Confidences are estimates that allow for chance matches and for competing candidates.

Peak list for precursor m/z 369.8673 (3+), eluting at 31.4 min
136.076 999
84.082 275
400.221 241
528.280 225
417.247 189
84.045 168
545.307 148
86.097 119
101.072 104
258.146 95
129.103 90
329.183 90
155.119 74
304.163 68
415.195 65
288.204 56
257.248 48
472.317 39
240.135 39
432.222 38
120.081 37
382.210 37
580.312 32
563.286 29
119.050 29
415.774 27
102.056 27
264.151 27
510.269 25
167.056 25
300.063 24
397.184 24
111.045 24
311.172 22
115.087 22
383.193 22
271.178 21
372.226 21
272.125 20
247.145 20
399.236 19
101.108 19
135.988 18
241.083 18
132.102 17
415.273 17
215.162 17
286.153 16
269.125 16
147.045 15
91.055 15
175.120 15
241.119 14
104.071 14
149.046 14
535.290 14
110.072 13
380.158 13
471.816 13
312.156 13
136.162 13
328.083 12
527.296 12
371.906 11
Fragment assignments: E-H2O immonium = 84.045; K-NH3 immonium = 84.082; L/I immonium = 86.097; Q immonium = 101.072; a1 = 101.108; E immonium = 102.056; y1 = 132.102; Y immonium = 136.076; b2-H2O = 240.135; b2-NH3 = 241.119; b2 = 258.146; y4-H2O++ = 264.151; y2-NH3 = 271.178; EAA internal = 272.125; ER internal = 286.153; y2 = 288.204; b3-H2O = 311.172; b3-NH3 = 312.156; b3 = 329.183; a4 = 372.226; b4-H2O = 382.210; b4-NH3 = 383.193; y3-H2O = 399.236; b4 = 400.221; y3 = 417.247; y4-H2O = 527.296; y4-NH3 = 528.280; a5 = 535.290; y4 = 545.307; b5 = 563.286
Interpretation: KEAAYQERL, secure
Modified residues: none
Formula: C48H78N14O16
Calculated monoisotopic mass: 1106.5720 Da
Mass error: +7.3 ppm
Matched intensity: 77%
Backbone bonds with an ion: 7 of 8
Source protein: RNA-binding protein 25 (RBM25, P49756)
Species: Homo sapiens
Precursor neutral mass: 1106.580 Da

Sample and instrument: The sample is from Homo sapiens. Experimental condition: strain: HAP1; material: cultured cells; extract: HLA class I immunopeptides (W6/32 immunoprecipitation). Proteolytic digestion was not part of the sample preparation. Spectra were recorded on Q Exactive HF using HCD fragmentation.